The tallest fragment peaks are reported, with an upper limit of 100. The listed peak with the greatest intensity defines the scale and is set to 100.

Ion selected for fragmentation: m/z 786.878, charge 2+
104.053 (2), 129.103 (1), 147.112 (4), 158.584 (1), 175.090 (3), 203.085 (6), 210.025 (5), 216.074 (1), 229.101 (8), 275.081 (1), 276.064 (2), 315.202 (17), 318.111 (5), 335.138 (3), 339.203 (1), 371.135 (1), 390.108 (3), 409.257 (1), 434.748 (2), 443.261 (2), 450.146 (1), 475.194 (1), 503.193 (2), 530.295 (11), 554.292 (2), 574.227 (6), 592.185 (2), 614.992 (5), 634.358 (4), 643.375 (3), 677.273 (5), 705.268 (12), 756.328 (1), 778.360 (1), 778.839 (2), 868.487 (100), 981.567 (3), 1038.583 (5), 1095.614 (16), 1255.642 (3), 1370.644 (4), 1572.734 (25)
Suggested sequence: MADC(cam)GGLPQISQPAK
P(correct): 99%
Calculated mass: 1571.7436 Da | Backbone bonds with an ion: 11 of 14 | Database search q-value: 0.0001 | Protein match: Protein NDRG1 (NDRG1, Q92597) | Location: 286-300 | Species: Homo sapiens | Measured neutral mass: 1571.741 Da
Explained peaks: 104.053 (M immonium) | 129.103 (y1-18) | 147.112 (y1) | 175.090 (a2) | 203.085 (b2) | 275.081 (int. C(cam)GG) | 276.064 (int. DC(cam)) | 315.202 (y3) | 318.111 (b3) | 339.203 (int. LPQ) | 390.108 (int. DC(cam)GG) | 434.748 (y8(2+)) | 443.261 (y4) | 530.295 (y5) | 554.292 (int. PQISQ) | 592.185 (b6) | 643.375 (y6) | 677.273 (a7) | 705.268 (b7) | 778.360 (precursor-17(2+)) | 868.487 (y8) | 981.567 (y9) | 1038.583 (y10) | 1095.614 (y11) | 1255.642 (y12)

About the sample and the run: The sample is from Homo sapiens. The sample: strain: HCT116; material: cells; treatment: DSP crosslinking; extract: immunoprecipitation, on-bead tryptic digest. Proteins were subjected to digestion with trypsin. The data come from Q Exactive Plus. Fragments with a clear isotope pattern were recalculated as singly charged ions.